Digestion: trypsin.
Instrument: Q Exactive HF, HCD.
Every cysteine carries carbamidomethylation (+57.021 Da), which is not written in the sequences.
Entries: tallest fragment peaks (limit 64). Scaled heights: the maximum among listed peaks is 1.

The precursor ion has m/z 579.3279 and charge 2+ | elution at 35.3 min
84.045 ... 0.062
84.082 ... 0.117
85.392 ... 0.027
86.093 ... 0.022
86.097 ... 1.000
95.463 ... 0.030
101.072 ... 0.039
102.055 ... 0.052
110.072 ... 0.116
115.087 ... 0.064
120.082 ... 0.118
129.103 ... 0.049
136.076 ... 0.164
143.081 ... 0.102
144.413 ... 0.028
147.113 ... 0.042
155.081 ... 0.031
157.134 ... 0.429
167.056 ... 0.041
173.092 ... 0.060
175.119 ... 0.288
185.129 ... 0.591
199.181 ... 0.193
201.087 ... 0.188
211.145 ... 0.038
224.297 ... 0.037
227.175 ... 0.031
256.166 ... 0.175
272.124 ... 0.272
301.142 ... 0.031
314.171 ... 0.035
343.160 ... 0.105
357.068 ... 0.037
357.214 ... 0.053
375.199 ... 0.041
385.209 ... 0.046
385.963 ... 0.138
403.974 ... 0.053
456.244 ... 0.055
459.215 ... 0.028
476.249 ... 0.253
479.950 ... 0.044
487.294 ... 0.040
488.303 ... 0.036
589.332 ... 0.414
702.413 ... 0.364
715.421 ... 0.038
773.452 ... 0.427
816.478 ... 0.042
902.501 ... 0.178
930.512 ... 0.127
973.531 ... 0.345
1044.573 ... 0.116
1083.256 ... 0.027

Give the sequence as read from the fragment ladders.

Precursor (2+) at m/z 579.3279: neutral mass 1156.641 Da.

y series, C-terminal residue first, counted from water plus a proton (19.018):
y1 175.119: +156.101 = R
y3 375.199: +200.080 = a gap consistent with A + E
y4 476.249: +101.050 = T
y5 589.332: +113.083 = L/I
y6 702.413: +113.081 = L/I
y7 773.452: +71.039 = A
y8 902.501: +129.049 = E
y9 973.531: +71.030 = A
y10 1044.573: +71.042 = A
Subtract the last y ion from the whole peptide (MH+): 113.08 = L/I

b ladder from the N-terminus, baseline proton = 1.007:
b2 185.129: +184.122 = a gap consistent with A + L/I
b3 256.166: +71.037 = A
b4 385.209: +129.043 = E
b5 456.244: +71.035 = A

What the steps support is LAAEALLT[200.080 Da]R; they leave the rest open. Leu and Ile weigh the same, so both are written L.

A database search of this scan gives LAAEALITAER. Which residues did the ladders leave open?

200.080 = AE (calculated 200.080)
Peptide mass: 1156.645 Da (calculated).

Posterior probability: 0.90
Fragment annotation:
- E-H2O immonium, 84.045
- L/I immonium, 86.097
- E immonium, 102.055
- int. AA-CO, 115.087
- int. AA, 143.081
- int. TA-H2O, 155.081
- a(2), 157.134
- int. TA, 173.092
- y(1), 175.119
- b(2), 185.129
- int. LI-CO, 199.181
- int. AE, 201.087
- int. LI, 227.175
- b(3), 256.166
- int. AAE, 272.124
- int. EAL, 314.171
- int. AAEA, 343.160
- a(4), 357.214
- y(3), 375.199
- b(4), 385.209
- b(5), 456.244
- y(4)-NH3, 459.215
- y(4), 476.249
- y(5), 589.332
- y(6), 702.413
- y(7), 773.452
- y(8), 902.501
- y(9), 973.531
- y(10), 1044.573